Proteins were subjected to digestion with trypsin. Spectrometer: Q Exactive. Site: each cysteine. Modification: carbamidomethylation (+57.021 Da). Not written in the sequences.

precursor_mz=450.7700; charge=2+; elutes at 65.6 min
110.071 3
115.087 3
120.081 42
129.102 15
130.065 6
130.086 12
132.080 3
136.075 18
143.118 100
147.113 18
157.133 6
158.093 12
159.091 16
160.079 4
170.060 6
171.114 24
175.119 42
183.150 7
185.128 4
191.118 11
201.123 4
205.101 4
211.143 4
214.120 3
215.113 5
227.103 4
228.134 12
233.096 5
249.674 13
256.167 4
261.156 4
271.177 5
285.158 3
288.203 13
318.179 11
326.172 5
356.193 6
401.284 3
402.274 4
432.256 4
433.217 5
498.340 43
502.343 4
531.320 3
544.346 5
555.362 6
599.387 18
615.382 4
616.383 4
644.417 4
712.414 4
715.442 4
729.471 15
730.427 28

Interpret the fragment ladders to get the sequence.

Precursor record: m/z 450.7700 | charge 2+ | neutral mass 899.525 Da.

y series (read from the C-terminus; start 19.018, water plus a proton):
y1 175.119: +156.101 = R
y2 288.203: +113.084 = L/I
y3 401.284: +113.081 = L/I
y4 498.340: +97.056 = P
y5 599.387: +101.047 = T
y6 730.427: +131.040 = M
The last y ion falls 170.11 short of MH+, which corresponds to a gap that may be A + V, or G + L/I (this step gives no order)

These steps get as far as <gap 170.11>MTPLLR, leaving the gaps open. Mass does not tell L from I, so L stands for either.

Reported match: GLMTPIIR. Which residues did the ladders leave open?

GL weighs 170.106, for the gap of 170.11.
Peptide mass: 899.526 Da (calculated).

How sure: confident, 99%
Peak annotations: a2 143.118, y1-NH3 158.093, b2 171.114, y1 175.119, int PI-CO 183.150, int MT-CO 205.101, int PI 211.143, int MT 233.096, y4++ 249.674, y2-NH3 271.177, y2 288.203, y3 401.284, y4 498.340, y5 599.387, y6-H2O 712.414, y6 730.427